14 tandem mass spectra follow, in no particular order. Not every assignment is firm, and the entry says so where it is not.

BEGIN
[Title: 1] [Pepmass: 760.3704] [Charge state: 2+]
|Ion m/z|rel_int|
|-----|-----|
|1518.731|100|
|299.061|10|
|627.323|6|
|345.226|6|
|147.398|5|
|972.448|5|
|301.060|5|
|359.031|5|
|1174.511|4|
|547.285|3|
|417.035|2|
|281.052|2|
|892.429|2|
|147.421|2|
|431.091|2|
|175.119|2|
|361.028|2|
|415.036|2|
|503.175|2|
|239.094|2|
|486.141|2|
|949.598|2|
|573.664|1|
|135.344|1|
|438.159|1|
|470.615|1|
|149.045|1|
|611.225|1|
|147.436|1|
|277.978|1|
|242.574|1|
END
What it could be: {"LRNQDVMDSDVAR via the M+1 peak": "leaning, 70%"}
Fragment matches: y1 = 175.119, y3 = 345.226, y5 = 547.285, b5 = 627.323, y8 = 892.429, b8 = 972.448, b10 = 1174.511, parent = 1518.731

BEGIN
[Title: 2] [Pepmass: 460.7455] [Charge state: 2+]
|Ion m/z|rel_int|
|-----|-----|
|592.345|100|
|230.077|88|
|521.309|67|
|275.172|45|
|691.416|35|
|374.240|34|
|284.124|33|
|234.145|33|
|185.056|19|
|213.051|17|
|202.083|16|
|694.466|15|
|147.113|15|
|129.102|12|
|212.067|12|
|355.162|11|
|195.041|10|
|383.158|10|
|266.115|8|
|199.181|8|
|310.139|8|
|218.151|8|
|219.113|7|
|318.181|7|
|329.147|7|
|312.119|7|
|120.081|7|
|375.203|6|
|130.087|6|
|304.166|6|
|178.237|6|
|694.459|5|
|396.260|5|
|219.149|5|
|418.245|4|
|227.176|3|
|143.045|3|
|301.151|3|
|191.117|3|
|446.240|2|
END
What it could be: {"N[+0.9840]NVAFVGAK": "tentative, 55%", "NN[+0.9840]VAFVGAK": "tentative, 40%"}
Fragment matches under the best match: imm. F = 120.081, y1-H2O = 129.102, y1-NH3 = 130.087, y1 = 147.113, int. AF-CO = 191.117, a2 = 202.083, b2-H2O = 212.067, b2-NH3 = 213.051, y2 = 218.151, int. AF = 219.113, b2 = 230.077, y3 = 275.172, a3 = 301.151, int. FVG = 304.166, b3-NH3 = 312.119, int. VAF = 318.181, b3 = 329.147, y4 = 374.240, int. AFVG = 375.203, b4-NH3 = 383.158, y5 = 521.309, y6 = 592.345, y7 = 691.416

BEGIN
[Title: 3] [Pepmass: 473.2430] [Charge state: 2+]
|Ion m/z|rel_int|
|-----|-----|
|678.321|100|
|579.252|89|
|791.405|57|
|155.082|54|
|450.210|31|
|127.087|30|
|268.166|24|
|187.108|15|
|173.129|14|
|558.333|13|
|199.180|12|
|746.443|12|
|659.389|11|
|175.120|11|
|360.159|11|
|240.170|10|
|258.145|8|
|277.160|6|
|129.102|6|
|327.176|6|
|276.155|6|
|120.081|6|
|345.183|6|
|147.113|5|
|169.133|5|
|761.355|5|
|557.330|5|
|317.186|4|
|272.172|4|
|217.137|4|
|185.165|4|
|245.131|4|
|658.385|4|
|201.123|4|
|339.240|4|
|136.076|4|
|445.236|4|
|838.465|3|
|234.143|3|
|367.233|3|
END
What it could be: {"GPLVEGW[+31.9898]R": "fairly confident, 90%"}
PTMs: dioxidation on W7
Chemical formula: C42H64N12O13
Intensity explained: 68%
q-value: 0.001
Fragment matches: a2 = 127.087, b2 = 155.082, y1 = 175.120, a3 = 240.170, b3 = 268.166, a4 = 339.240, b4 = 367.233, y3 = 450.210, y4 = 579.252, y5 = 678.321, y6 = 791.405

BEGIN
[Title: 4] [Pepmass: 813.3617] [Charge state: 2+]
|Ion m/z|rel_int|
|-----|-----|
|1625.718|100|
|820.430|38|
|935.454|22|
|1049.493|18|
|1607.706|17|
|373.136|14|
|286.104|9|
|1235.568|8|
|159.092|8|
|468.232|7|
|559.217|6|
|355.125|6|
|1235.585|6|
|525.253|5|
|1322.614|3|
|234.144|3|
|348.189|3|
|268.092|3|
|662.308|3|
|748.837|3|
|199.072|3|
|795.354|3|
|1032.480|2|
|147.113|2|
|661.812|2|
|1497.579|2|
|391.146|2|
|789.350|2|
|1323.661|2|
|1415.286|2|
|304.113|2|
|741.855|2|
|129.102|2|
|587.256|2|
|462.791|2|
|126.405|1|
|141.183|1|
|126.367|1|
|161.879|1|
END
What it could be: {"TDSSWQRN[+0.9840]NNSTSK": "doubtful, 35%", "TDSSWQRNN[+0.9840]NSTSK": "doubtful, 20%", "TDSSWQRNNN[+0.9840]STSK": "doubtful, 15%", "TDSSWQR[+0.9840]NNNSTSK": "doubtful, 10%"}
Protein match: Centromere protein L (LOC113504327, A0A7E5WNS4)
Species: Trichoplusia ni
Fragment matches under the best match: y1-H2O = 129.102, y1 = 147.113, imm. W = 159.092, b2-H2O = 199.072, y2 = 234.144, b3-H2O = 286.104, b3 = 304.113, b4-H2O = 373.136, b4 = 391.146, y9^2+ = 525.253, b5-H2O = 559.217, y11^2+ = 661.812, y9-NH3 = 1032.480, y9 = 1049.493, y10 = 1235.568, y11 = 1322.614, parent = 1625.718

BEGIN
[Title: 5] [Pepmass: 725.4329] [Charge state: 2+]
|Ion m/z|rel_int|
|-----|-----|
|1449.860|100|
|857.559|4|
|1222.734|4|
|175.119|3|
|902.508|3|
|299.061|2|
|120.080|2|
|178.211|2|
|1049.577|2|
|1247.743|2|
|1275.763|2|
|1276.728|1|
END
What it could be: {"[-18.0106]-EVPREPLVFIIR": "doubtful, 35%"}
Fragment matches: imm. F = 120.080, y1 = 175.119, y7 = 857.559, b8 = 902.508, b9 = 1049.577, y10-NH3 = 1222.734, parent = 1449.860

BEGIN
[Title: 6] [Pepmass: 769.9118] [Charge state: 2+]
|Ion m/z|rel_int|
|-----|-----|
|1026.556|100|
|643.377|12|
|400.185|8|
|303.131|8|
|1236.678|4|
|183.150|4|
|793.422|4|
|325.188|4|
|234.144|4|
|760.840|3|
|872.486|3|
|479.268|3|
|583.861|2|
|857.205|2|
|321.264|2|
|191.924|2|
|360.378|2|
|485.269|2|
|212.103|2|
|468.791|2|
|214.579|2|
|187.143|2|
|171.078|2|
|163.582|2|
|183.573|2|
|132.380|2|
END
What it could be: {"STNPLPGTQPQAISK": "fairly confident, 90%"}
PTMs: none
Chemical formula: C66H111N19O23
Intensity explained: 79%
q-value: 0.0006
Protein match: Mitochondrial dicarboxylate carrier (LOC113492156, A0A7E5VAI9)
Species: Trichoplusia ni
Fragment matches: b2-H2O = 171.078, int. NP = 212.103, y2 = 234.144, b3 = 303.131, int. NPL = 325.188, b4 = 400.185, y6 = 643.377, y8 = 872.486, y10 = 1026.556, y12 = 1236.678

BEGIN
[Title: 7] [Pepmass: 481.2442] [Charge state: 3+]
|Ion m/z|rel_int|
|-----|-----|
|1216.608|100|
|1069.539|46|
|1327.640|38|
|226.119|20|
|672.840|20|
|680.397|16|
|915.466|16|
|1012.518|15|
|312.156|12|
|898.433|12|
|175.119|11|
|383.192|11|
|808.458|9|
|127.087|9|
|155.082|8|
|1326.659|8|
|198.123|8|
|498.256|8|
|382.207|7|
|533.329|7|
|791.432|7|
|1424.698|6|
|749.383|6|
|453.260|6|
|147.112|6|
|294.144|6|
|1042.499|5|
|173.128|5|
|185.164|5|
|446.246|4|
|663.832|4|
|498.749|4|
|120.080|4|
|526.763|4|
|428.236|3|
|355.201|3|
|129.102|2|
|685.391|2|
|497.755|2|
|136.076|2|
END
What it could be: {"PQFGPPGSIDRDR": "confident, 99%"}
PTMs: none
Chemical formula: C62H96N20O20
Intensity explained: 71%
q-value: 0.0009
Protein match: E3 ubiquitin-protein ligase RBBP6 isoform X1 (LOC113491973, A0A7E5V9P8)
Species: Trichoplusia ni
Fragment matches: imm. F = 120.080, int. GP-CO = 127.087, int. GP = 155.082, y1 = 175.119, a2 = 198.123, b2 = 226.119, y3-H2O = 428.236, y3 = 446.246, y9-H2O^2+ = 497.755, y10-NH3^2+ = 526.763, y12-H2O^2+ = 663.832, y12^2+ = 672.840, y8-NH3 = 898.433, y8 = 915.466, y9 = 1012.518, y10 = 1069.539, y11 = 1216.608, y12-H2O = 1326.659, y12-NH3 = 1327.640

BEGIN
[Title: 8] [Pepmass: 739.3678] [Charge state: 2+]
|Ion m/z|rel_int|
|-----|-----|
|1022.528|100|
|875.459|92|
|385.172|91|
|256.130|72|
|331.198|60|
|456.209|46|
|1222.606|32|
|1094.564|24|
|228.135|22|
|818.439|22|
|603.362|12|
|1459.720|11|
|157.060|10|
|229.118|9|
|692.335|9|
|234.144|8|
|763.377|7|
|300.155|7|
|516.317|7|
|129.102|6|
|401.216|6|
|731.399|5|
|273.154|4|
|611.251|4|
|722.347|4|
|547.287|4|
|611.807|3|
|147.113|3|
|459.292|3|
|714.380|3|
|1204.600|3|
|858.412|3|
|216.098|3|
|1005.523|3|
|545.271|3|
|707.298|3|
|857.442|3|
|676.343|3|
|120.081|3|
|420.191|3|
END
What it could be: {"[+27.9949]-QVEAFGSQSGKPSK": "fairly confident, 90%"}
PTMs: formylation on the N-terminus
Chemical formula: C63H100N18O23
Intensity explained: 88%
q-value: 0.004
Protein match: Peptidyl-prolyl cis-trans isomerase (LOC113500627, A0A7E5WAQ5)
Species: Trichoplusia ni
Fragment matches: imm. F = 120.081, y1-H2O = 129.102, y1 = 147.113, b1 = 157.060, int. SQ = 216.098, a2 = 228.135, int. VE = 229.118, y2 = 234.144, b2 = 256.130, int. SGK = 273.154, int. VEA = 300.155, y3 = 331.198, b3 = 385.172, int. QSGK = 401.216, int. FGSQ = 420.191, b4 = 456.209, y4 = 459.292, y5 = 516.317, y11^2+ = 547.287, y12^2+ = 611.807, y7-NH3 = 714.380, y7 = 731.399, y8 = 818.439, y9-H2O = 857.442, y9 = 875.459, y10 = 1022.528, y12-H2O = 1204.600, y12 = 1222.606

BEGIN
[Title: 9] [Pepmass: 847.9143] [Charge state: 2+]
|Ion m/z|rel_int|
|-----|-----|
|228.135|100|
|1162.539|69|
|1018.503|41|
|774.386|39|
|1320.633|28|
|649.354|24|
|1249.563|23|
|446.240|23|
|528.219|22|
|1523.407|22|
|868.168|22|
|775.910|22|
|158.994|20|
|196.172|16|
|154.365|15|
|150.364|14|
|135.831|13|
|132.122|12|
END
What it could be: {"[+43.0058]-AIFASGSPFPEYHTK": "doubtful, 35%"}
Fragment matches: b2 = 228.135, b4 = 446.240, b8 = 774.386, b10 = 1018.503, y10 = 1162.539, y11 = 1249.563, y12 = 1320.633

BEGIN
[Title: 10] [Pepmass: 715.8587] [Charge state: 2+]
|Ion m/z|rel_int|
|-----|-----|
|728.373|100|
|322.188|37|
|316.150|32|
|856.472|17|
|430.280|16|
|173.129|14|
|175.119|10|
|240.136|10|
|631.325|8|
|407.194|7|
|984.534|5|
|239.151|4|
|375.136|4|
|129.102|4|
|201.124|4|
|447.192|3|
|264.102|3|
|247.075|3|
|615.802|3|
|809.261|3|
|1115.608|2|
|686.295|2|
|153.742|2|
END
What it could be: {"TVDMQKPPPDFR": "confident, 99%"}
PTMs: none
Chemical formula: C63H99N17O19S
Intensity explained: 85%
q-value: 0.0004
Fragment matches: a2 = 173.129, y1 = 175.119, b2 = 201.124, int. DM = 247.075, b3 = 316.150, y2 = 322.188, int. DMQ = 375.136, int. PPPD = 407.194, b4 = 447.192, y10^2+ = 615.802, y5 = 631.325, y6 = 728.373, y7 = 856.472, y8 = 984.534

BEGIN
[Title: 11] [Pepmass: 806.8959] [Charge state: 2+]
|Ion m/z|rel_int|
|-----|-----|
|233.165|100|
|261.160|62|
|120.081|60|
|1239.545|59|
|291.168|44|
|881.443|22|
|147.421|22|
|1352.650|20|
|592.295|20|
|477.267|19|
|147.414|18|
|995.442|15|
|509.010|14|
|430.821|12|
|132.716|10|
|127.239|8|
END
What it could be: {"LFIDNEW[+3.9949]VDSVSGK": "tentative, 40%"}
Fragment matches: imm. F = 120.081, a2 = 233.165, b2 = 261.160, y3 = 291.168, y5 = 477.267, y6 = 592.295, y8 = 881.443, y11 = 1239.545, y12 = 1352.650

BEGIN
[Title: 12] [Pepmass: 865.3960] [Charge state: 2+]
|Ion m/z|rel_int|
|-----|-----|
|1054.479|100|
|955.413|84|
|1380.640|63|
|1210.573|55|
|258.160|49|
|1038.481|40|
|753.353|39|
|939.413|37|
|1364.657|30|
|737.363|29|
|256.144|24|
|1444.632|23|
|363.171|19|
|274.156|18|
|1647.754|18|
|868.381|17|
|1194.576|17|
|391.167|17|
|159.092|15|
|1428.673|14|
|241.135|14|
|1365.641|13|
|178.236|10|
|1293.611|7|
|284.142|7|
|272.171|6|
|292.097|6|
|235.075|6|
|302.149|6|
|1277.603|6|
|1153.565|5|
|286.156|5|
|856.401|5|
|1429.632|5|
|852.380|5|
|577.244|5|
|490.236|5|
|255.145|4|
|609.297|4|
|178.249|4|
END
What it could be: unidentified

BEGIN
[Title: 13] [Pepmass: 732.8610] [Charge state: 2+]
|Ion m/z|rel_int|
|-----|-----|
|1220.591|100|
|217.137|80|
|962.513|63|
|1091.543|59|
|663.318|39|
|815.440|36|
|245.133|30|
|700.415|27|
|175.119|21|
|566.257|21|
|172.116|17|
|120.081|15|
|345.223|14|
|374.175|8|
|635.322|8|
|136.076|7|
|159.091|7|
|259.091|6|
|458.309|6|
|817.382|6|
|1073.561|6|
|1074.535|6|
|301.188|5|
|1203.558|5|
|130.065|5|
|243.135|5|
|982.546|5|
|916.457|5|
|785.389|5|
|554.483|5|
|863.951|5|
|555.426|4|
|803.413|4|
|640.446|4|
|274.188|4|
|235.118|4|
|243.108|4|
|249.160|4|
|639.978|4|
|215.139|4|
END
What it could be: {"MLEEFN[+0.9840]NQLAVR": "confident, 98%"}
PTMs: deamidation on N6
Chemical formula: C63H101N17O21S
Intensity explained: 74%
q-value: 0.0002
Protein match: Pulmonary surfactant-associated protein B (LOC113497828, A0A7E5VYH6)
Species: Trichoplusia ni
Fragment matches: imm. F = 120.081, y1 = 175.119, int. LE-CO = 215.139, a2 = 217.137, int. NQ = 243.108, int. LE = 243.135, b2 = 245.133, int. EE = 259.091, y2 = 274.188, y3 = 345.223, b3 = 374.175, y4 = 458.309, y6 = 700.415, y7 = 815.440, y8 = 962.513, y9-NH3 = 1074.535, y9 = 1091.543, y10-NH3 = 1203.558, y10 = 1220.591

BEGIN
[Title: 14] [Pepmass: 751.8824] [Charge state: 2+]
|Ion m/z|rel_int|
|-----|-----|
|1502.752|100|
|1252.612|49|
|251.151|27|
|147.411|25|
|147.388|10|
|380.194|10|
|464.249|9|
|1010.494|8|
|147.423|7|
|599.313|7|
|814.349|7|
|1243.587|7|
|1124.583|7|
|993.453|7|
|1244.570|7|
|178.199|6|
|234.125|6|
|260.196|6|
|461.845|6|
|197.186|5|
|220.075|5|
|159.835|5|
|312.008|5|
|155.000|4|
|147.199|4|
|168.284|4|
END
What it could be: {"LHELATQQGQDLK, carrying a sodium ion in place of a proton (+21.982 Da) at an undetermined site": "tentative, 40%"}
Fragment matches: b2 = 251.151, y2 = 260.196, b3 = 380.194, y9-NH3 = 993.453, y9 = 1010.494, b11 = 1243.587, y11 = 1252.612

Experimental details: The study covers Spodoptera frugiperda and Trichoplusia ni. The proteins were cleaved with trypsin. Fragment peaks have been charge-reduced to 1+ wherever their charge could be determined.